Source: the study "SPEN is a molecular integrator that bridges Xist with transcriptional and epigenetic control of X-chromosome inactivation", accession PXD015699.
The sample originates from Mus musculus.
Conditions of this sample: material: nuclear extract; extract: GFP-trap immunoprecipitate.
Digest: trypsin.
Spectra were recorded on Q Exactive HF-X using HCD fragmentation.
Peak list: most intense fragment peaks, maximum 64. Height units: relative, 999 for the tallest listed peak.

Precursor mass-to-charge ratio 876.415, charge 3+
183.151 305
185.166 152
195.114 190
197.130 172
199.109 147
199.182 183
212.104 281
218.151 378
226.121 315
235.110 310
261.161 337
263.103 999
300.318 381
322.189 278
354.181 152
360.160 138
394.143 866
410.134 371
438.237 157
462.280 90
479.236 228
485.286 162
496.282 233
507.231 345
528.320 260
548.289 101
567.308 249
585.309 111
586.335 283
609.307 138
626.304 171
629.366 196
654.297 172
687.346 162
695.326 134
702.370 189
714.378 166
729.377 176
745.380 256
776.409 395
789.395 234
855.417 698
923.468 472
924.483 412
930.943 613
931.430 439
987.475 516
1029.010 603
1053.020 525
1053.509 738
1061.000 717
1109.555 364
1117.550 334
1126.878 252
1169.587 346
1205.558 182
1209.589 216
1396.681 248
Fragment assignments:
  218.151 y2
  462.280 y4
  609.307 y5
  695.326 y11^2+
  930.943 y15^2+
  987.475 y16^2+
  1061.000 y17^2+
  1117.550 y18^2+
  263.103 b2
  394.143 b3
  507.231 b4
  654.297 b5
  1109.555 b9
  1205.558 b19^2+
  1029.010 y17-64^2+
  235.110 a2
  479.236 a4
  626.304 a5
  360.160 int(DMI)
Suggested sequence: FDMIFIVKDEHNEERDM[Oxidation]MLAK [80%]; else FDMIFIVKDEHNEERDMM[Oxidation]LAK [20%]
Protein: DNA replication licensing factor MCM5 (Mcm5, P49718)
Location: 514-534
Precursor neutral mass: 2626.223 Da